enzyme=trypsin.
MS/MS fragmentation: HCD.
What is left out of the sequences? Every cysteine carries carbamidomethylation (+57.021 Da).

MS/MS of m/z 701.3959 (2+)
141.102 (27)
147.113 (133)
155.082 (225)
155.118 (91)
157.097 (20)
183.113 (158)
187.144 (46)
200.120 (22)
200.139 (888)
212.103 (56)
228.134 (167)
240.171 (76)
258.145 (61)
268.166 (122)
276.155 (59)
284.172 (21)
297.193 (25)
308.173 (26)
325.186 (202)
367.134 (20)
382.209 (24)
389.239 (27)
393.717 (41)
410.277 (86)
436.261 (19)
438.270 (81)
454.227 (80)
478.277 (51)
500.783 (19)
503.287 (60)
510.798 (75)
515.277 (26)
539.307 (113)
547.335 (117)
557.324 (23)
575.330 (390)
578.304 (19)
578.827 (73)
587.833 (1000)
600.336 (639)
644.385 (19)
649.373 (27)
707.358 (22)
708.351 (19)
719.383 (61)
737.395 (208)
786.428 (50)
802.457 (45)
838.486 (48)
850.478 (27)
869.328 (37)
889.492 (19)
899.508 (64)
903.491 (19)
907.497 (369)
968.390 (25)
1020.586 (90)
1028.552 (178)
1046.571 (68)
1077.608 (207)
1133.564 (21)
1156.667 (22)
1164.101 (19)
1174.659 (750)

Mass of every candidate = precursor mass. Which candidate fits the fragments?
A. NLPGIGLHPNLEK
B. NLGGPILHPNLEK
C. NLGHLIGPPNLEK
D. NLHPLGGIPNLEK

A. Ion types: b and y; matched: 19 for A, 13 for B, 11 for C and 12 for D.

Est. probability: 99%
Fragment ions:
587.83	y11++
200.14	a2
1174.66	y11
600.34	y5
575.33	PGIGLH internal
907.50	y8
155.08	PG internal
737.40	y6
1077.61	y10
325.19	b3
228.13	b2
147.11	y1
268.17	LPG internal
539.31	y10++
1020.59	y9
438.27	PGIGL internal
454.23	PNLE internal
510.80	y9++
578.83	y11-H2O++
899.51	b9
258.15	y2-H2O
719.38	y6-H2O
503.29	y4
276.16	y2
212.10	PN internal
802.46	b8
850.48	y7
389.24	y3
308.17	GLH internal
297.19	a3
382.21	b4
889.49	y8-H2O